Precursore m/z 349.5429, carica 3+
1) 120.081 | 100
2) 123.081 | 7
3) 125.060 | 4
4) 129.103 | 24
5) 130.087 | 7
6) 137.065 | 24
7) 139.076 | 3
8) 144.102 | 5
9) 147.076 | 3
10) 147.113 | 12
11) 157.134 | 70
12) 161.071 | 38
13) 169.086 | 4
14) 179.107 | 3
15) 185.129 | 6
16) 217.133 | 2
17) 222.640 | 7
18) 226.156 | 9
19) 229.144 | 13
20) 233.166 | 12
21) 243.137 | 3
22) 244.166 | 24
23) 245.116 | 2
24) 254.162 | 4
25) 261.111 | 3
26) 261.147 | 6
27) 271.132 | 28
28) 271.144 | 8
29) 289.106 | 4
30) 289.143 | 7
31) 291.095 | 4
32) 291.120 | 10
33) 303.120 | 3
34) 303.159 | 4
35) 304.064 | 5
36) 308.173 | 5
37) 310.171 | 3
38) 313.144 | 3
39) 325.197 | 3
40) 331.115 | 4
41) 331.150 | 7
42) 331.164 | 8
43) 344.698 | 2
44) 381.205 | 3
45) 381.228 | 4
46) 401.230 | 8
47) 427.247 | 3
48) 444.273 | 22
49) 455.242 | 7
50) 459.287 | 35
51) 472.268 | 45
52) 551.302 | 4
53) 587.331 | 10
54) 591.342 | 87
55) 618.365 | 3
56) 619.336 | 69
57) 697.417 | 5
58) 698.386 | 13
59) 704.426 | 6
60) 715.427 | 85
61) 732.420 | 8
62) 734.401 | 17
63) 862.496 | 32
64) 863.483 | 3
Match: AIFPRAFPK, almost certain, 99%
Mods: none
Calculated monoisotopic mass: 1045.6073 Da
Error: -0.4 ppm
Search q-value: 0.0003
From protein: Adenylate cyclase type 3 (ADCY3, O60266)
Residues: 681-689
Taxon: Homo sapiens
Observed mass: 1045.607 Da
Fragment ions: 147.113 is y1 +K | 244.166 is y2 +P | 715.427 is y6 | 862.496 is y7 +F | 185.129 is b2 +AI | 129.103 is y1-H2O | 130.087 is y1-NH3 | 226.156 is y2-H2O | 157.134 is a2 | 325.197 is internal-PRA | 401.230 is internal-FPR | 472.268 is internal-FPRA | 120.081 is F immonium

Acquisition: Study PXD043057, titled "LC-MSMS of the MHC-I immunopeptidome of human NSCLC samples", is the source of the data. Organism of origin: Homo sapiens. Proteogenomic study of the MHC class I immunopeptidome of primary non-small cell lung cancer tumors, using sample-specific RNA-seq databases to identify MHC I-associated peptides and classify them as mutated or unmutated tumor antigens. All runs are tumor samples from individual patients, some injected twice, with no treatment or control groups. Experimental condition: material: lung tumor tissue; clinical group: non-small cell lung carcinoma; extract: MHC class I immunoprecipitation (W6/32), eluted peptides. Undigested sample; no protease applied. The experiment used orbitrap as its mass spectrometer.